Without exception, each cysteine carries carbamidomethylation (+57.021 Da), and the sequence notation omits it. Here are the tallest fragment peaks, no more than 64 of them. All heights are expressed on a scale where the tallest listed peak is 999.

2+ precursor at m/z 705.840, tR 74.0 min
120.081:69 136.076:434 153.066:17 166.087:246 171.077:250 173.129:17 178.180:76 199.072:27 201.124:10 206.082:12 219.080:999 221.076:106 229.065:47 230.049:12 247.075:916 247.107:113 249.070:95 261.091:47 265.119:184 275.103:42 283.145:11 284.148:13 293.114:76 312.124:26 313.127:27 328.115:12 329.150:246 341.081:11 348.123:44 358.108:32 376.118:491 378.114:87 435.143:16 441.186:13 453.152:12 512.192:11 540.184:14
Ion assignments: 201.12 (b(2)); 173.13 (a(2)); 120.08 (imm(F))
Sequences that fit:
* TVLSLFDEDEDK (60%)
Observed mass: 1409.665 Da

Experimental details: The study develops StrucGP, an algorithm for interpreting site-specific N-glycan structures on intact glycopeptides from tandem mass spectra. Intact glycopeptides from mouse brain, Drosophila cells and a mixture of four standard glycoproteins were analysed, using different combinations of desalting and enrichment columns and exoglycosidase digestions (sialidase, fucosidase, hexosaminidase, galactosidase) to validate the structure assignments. Sample conditions: organism: Mus musculus; material: brain; treatment: fucosidase. Protease used: trypsin. For these measurements the instrument was Orbitrap Fusion Lumos and fragmentation was done by HCD.